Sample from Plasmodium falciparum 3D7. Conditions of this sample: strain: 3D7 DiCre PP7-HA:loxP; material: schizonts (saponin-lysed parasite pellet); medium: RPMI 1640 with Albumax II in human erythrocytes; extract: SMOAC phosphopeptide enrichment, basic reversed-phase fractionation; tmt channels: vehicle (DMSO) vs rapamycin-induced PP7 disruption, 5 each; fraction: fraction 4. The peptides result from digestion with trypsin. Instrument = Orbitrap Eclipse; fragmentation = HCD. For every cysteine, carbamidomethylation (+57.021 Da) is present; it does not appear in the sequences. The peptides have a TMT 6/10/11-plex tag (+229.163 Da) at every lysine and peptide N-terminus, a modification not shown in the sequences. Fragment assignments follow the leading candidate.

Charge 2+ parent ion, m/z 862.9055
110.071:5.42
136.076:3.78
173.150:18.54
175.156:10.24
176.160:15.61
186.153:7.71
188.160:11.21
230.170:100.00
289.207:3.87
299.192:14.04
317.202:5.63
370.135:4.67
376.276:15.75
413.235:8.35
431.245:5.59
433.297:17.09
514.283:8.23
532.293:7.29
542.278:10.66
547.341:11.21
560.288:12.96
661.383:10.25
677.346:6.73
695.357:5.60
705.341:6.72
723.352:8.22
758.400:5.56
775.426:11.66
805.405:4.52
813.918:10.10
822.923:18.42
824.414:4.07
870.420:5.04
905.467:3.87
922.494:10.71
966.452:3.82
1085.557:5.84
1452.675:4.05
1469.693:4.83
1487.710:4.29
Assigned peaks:
ion	m/z
y1 +K	376.276
y2 +G	433.297
y3 +N	547.341
y4 +N	661.383
y5 +N	775.426
y6 +F	922.494
y7 +Y	1085.557
y5-NH3	758.400
y6-NH3	905.467
b2-H3PO4	413.235
b3-H3PO4	542.278
b4-H3PO4	705.341
b6-H3PO4	966.452
parent-H3PO4++	813.918
Imm-Y	136.076
intact tag	230.170
Proposed sequence: S[Phospho]NEYFNNNGK (95%)
Chemical formula: C66[13C]8H112N17[15N]2O26P | Monoisotopic mass: 1723.7973 Da | Mass error: -0.5 ppm | Backbone bonds with an ion: 7 of 9 | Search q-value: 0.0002 | Species: Plasmodium falciparum | Neutral mass: 1723.796 Da | Order not fixed by the main ion series: S1-E3